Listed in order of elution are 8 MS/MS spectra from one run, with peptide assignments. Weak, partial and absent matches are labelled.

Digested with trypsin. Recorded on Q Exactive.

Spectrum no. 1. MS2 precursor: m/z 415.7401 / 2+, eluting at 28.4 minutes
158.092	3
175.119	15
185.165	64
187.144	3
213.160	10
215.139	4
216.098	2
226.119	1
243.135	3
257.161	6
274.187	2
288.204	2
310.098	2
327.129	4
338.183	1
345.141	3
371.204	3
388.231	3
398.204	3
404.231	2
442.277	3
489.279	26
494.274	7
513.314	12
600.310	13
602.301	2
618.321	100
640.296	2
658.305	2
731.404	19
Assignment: VIETNVR [0.95]
Molecular formula: C35H63N11O12; Calculated mass: 829.4658 Da; Precursor mass error: -0.1 ppm; Share of listed intensity explained: 87%; Precursor neutral mass: 829.466 Da; Residues whose order the peaks leave open: none
Assigned peaks:
175.119 y1
274.187 y2
388.231 y3
489.279 y4
618.321 y5
731.404 y6
213.160 b2
158.092 y1-NH3
257.161 y2-NH3
371.204 y3-NH3
600.310 y5-H2O
185.165 a2
215.139 int. IE-CO
216.098 int. TN
243.135 int. IE
327.129 int. ETN-H2O
345.141 int. ETN

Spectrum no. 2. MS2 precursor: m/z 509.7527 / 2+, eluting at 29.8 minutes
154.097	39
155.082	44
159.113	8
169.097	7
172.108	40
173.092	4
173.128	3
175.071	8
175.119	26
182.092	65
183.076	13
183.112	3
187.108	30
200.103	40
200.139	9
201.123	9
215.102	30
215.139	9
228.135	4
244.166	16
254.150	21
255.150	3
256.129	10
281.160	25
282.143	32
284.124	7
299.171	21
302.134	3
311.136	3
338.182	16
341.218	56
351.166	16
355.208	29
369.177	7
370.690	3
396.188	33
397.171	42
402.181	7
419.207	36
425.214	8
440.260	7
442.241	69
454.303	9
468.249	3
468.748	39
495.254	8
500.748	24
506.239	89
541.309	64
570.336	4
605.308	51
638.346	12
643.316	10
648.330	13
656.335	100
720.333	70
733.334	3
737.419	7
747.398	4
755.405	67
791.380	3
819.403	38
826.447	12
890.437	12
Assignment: QAVDVSPM[Oxidation]R [0.99]
Molecular formula: C41H71N13O15S; Calculated mass: 1017.4913 Da; Precursor mass error: -0.5 ppm; Share of listed intensity explained: 73%; Precursor neutral mass: 1017.491 Da; Residues whose order the peaks leave open: P7-M8
Assigned peaks:
175.119 y1
419.207 y3
506.239 y4
605.308 y5
720.333 y6
819.403 y7
890.437 y8
200.103 b2
299.171 b3
355.208 y3-CH4SO
402.181 y3-NH3
442.241 y4-CH4SO
541.309 y5-CH4SO
656.335 y6-CH4SO
755.405 y7-CH4SO
826.447 y8-CH4SO
182.092 b2-H2O
183.076 b2-NH3
281.160 b3-H2O
282.143 b3-NH3
396.188 b4-H2O
397.171 b4-NH3
495.254 b5-H2O
172.108 a2
500.748 precursor-H2O^2+
159.113 int. VS-CO
169.097 int. VS-H2O
187.108 int. VS
215.102 int. VD
284.124 int. DVS-H2O
302.134 int. DVS

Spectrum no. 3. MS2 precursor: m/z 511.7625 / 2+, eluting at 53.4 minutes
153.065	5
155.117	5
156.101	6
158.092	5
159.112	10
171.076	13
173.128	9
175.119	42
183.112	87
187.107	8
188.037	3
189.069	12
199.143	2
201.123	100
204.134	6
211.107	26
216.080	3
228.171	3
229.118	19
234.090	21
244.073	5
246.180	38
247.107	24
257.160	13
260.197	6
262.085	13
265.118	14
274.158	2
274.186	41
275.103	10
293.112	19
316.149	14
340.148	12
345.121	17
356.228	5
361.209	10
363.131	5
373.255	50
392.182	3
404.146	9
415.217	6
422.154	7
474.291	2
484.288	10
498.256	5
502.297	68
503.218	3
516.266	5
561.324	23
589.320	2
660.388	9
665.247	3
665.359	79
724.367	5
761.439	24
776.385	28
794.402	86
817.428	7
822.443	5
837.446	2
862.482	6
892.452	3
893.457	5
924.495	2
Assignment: EVEYEVVR [0.99]
Molecular formula: C45H71N11O16; Calculated mass: 1021.5080 Da; Precursor mass error: +2.4 ppm; Share of listed intensity explained: 59%; Precursor neutral mass: 1021.510 Da; Residues whose order the peaks leave open: E1-V2
Assigned peaks:
175.119 y1
274.186 y2
373.255 y3
502.297 y4
665.359 y5
794.402 y6
229.118 b2
158.092 y1-NH3
257.160 y2-NH3
356.228 y3-NH3
484.288 y4-H2O
776.385 y6-H2O
211.107 b2-H2O
340.148 b3-H2O
201.123 a2
199.143 int. VV
265.118 int. EY-CO
275.103 int. EY-H2O
293.112 int. EY
392.182 int. VEY
404.146 int. EYE-H2O
422.154 int. EYE

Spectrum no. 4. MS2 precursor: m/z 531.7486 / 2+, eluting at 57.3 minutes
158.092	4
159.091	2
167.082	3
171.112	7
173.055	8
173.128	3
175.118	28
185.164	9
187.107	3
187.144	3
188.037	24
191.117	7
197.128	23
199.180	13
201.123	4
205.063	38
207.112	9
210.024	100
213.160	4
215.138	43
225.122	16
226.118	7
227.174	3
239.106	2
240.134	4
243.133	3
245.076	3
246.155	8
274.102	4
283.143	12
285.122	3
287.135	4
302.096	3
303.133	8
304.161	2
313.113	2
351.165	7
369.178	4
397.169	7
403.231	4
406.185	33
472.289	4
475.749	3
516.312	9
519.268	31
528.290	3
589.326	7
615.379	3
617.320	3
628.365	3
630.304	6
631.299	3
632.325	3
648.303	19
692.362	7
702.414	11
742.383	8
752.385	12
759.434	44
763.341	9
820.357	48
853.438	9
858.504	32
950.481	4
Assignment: ELGDELC[Carbamidomethyl]AR [0.98]
Molecular formula: C42H71N13O17S; Calculated mass: 1061.4812 Da; Precursor mass error: +1.4 ppm; Share of listed intensity explained: 32%; Precursor neutral mass: 1061.483 Da; Residues whose order the peaks leave open: E1-L2, D4-E5
Assigned peaks:
175.118 y1
246.155 y2
406.185 y3
519.268 y4
763.341 y6
820.357 y7
243.133 b2
158.092 y1-NH3
630.304 y5-H2O
225.122 b2-H2O
397.169 b4-H2O
215.138 a2
302.096 int. GDE

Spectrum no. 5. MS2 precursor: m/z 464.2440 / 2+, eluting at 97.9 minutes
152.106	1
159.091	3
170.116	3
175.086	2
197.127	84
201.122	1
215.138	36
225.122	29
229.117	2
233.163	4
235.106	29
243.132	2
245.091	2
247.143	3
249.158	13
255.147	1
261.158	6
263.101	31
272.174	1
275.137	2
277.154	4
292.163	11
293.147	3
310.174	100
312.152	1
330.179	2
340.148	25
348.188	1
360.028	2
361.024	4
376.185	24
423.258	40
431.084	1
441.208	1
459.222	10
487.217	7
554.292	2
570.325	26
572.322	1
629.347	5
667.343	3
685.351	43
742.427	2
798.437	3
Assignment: unidentified
Precursor neutral mass: 926.473 Da

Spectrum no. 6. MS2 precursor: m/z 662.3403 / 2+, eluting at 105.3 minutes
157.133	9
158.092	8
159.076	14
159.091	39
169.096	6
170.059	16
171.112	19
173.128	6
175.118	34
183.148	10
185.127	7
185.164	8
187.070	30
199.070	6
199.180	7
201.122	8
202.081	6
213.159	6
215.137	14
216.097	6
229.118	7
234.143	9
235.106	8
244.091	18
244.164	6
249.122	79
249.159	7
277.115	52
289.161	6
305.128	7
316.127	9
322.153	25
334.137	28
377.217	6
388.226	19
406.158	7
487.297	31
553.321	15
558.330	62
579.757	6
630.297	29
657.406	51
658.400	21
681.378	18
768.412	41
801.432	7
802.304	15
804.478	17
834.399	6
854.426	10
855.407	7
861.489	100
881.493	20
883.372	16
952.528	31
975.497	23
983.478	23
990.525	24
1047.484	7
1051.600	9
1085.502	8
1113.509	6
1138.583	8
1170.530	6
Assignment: GEFEGFVAVVNR [0.99]
Molecular formula: C60H90N16O18; Calculated mass: 1322.6619 Da; Precursor mass error: +3.1 ppm; Share of listed intensity explained: 38%; Precursor neutral mass: 1322.666 Da; Residues whose order the peaks leave open: G1-E2
Assigned peaks:
175.118 y1
289.161 y2
388.226 y3
487.297 y4
558.330 y5
657.406 y6
804.478 y7
861.489 y8
990.525 y9
187.070 b2
334.137 b3
158.092 y1-NH3
316.127 b3-H2O
159.076 a2
406.158 int. EFE

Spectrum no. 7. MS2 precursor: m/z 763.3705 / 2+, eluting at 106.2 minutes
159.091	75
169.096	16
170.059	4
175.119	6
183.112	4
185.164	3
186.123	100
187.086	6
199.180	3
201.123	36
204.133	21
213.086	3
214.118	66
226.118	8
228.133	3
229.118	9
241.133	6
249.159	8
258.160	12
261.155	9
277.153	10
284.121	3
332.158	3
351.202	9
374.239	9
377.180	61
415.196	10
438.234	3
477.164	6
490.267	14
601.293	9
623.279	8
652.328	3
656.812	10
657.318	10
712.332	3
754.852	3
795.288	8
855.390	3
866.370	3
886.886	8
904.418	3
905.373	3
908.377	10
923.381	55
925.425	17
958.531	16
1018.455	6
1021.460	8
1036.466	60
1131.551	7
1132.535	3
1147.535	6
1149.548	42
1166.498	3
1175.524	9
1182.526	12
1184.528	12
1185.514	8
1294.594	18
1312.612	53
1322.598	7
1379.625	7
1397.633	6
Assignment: no reliable match
Precursor neutral mass: 1524.726 Da

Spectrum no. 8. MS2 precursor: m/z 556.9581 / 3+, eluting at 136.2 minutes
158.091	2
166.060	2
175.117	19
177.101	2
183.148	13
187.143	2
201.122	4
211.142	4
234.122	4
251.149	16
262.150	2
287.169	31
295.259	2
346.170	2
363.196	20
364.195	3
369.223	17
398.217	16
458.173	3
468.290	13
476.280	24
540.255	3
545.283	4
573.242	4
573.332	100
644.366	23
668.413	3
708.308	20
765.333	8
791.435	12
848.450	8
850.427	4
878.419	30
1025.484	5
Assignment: LHFFM[Oxidation]VGFTPLTSR [0.98]
Molecular formula: C79H117N19O19S; Calculated mass: 1667.8494 Da; Precursor mass error: +1.8 ppm; Share of listed intensity explained: 60%; Precursor neutral mass: 1667.852 Da; Residues whose order the peaks leave open: L1-H2, M5-T9
Assigned peaks:
175.117 y1
262.150 y2
363.196 y3
476.280 y4
573.332 y5
287.169 y5^2+
251.149 b2
398.217 b3
545.283 b4
158.091 y1-NH3
346.170 y3-NH3
183.148 int. PL-CO
211.142 int. PL